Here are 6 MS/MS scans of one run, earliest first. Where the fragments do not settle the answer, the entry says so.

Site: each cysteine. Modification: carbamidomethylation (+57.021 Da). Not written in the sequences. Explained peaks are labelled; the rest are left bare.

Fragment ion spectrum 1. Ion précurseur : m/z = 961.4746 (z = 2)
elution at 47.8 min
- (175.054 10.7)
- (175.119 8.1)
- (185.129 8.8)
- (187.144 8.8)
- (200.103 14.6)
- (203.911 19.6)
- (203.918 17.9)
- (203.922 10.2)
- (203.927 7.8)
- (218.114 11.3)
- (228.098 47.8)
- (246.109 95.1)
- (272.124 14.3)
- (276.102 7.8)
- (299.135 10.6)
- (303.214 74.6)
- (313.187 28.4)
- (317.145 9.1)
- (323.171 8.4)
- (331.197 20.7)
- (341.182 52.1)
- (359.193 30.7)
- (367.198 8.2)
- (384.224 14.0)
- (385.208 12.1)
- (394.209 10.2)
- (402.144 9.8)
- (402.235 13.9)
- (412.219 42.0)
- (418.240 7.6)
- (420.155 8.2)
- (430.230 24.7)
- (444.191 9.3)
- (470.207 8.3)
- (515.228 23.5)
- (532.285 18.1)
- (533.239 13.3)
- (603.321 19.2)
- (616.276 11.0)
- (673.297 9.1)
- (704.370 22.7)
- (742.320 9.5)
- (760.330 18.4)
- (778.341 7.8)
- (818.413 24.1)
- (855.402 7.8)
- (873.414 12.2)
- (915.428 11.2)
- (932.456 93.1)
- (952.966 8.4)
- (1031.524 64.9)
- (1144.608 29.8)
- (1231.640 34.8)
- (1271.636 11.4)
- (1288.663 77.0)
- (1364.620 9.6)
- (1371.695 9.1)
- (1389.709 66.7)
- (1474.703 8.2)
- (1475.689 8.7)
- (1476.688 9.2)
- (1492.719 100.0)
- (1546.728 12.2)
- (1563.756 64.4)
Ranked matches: unknown

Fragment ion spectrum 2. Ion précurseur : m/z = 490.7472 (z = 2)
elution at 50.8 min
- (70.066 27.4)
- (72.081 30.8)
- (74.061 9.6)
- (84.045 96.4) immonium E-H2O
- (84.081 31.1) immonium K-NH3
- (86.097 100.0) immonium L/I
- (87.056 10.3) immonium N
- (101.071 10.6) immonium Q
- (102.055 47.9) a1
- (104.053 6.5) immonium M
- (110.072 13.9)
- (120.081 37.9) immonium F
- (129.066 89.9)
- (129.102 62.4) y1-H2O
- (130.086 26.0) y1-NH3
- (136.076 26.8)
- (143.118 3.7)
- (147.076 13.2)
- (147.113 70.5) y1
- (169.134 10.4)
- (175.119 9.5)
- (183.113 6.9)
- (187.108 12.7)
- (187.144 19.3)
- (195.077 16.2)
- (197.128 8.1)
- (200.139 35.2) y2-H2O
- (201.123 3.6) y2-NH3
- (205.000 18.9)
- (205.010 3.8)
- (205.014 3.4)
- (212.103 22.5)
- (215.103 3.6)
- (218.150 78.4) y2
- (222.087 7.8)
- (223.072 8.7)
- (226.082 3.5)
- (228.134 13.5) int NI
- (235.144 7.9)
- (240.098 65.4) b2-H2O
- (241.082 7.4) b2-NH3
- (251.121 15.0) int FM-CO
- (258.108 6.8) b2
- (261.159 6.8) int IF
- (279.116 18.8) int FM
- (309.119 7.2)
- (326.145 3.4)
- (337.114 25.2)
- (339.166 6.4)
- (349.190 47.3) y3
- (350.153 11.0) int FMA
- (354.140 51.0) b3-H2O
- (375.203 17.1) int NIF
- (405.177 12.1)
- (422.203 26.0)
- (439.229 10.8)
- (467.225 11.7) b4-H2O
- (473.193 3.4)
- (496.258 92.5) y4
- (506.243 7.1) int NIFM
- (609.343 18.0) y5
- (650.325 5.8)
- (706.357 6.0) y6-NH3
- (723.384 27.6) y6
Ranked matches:
* EQNIFMAK [0.98]
Bond coverage: 6 of 7

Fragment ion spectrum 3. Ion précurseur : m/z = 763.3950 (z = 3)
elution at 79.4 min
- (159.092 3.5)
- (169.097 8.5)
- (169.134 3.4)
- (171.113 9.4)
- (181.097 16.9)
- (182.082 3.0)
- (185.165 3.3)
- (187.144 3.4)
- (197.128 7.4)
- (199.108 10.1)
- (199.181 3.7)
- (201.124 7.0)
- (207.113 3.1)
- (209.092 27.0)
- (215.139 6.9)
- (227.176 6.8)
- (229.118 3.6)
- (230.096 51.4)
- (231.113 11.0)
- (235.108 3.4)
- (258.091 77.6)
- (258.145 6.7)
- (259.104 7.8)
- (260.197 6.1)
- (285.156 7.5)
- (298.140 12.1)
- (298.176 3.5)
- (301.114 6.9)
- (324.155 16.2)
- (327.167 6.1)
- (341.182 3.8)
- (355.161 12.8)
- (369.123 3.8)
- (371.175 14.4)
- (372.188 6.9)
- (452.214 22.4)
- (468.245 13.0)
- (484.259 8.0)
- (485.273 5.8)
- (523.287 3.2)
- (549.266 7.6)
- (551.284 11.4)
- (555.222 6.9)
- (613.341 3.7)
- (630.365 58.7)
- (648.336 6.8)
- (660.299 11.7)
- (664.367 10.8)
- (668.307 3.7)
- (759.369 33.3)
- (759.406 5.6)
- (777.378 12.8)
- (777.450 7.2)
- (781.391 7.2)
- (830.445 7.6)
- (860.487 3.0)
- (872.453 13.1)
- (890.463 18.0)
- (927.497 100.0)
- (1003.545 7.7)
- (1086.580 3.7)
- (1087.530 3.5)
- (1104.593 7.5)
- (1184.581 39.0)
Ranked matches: not identified

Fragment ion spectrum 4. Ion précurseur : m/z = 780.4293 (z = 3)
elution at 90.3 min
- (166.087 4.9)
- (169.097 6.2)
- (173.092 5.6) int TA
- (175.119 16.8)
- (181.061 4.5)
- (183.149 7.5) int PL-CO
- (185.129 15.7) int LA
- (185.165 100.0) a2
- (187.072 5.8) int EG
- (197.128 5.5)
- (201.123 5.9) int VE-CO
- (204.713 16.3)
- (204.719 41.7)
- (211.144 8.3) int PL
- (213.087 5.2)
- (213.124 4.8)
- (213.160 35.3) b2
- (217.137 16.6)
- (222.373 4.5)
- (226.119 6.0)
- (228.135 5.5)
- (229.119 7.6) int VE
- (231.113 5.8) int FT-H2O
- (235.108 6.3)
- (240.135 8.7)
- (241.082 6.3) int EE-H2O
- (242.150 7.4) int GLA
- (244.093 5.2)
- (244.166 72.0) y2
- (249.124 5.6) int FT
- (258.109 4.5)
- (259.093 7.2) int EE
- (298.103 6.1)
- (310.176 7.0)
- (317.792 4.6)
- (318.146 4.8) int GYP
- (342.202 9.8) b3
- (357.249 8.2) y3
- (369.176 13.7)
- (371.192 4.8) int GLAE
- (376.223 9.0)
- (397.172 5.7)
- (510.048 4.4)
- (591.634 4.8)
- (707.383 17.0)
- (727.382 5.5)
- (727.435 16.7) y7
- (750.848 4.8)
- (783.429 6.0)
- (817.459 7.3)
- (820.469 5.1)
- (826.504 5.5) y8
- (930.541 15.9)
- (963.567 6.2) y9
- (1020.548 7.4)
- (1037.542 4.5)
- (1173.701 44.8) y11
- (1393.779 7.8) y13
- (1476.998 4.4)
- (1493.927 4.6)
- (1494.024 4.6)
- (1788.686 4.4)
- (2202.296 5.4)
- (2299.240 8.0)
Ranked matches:
* LVEEGVFTAGYPLHVGLAELPK [0.90]
Bond coverage: 9 of 21

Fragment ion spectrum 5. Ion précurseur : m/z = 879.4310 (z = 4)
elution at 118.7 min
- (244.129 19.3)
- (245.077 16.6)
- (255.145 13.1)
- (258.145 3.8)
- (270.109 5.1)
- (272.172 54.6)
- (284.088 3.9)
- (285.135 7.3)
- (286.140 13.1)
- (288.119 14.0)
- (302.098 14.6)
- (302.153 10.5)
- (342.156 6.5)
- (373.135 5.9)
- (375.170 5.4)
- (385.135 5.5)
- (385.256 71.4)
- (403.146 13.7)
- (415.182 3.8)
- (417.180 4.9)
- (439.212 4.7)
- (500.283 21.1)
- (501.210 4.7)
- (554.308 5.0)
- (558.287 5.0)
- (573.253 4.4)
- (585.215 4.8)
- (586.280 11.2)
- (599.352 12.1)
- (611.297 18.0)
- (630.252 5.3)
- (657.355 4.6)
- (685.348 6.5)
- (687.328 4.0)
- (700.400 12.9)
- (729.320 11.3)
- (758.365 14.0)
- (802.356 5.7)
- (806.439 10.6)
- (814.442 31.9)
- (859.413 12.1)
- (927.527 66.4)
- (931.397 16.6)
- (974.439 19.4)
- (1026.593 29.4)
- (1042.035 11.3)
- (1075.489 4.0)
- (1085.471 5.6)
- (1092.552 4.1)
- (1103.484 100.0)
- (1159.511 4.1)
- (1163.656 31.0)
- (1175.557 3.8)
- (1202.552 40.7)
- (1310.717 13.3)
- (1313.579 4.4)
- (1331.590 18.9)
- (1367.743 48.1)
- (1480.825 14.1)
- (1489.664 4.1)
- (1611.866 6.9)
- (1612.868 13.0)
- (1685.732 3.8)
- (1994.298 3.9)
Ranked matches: no confident match

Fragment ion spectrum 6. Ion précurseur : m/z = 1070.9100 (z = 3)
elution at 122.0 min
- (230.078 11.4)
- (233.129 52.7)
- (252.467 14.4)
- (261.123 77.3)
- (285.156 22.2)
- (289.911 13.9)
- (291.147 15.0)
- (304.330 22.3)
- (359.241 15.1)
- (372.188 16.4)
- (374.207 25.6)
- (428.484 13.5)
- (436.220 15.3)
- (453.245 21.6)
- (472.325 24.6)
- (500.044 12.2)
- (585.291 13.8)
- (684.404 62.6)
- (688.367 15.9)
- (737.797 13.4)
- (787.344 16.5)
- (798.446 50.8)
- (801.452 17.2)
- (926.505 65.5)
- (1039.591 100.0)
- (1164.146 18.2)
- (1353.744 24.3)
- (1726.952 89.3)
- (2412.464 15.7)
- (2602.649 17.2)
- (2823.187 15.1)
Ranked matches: unknown

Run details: Enzyme: trypsin. MS used: Q Exactive.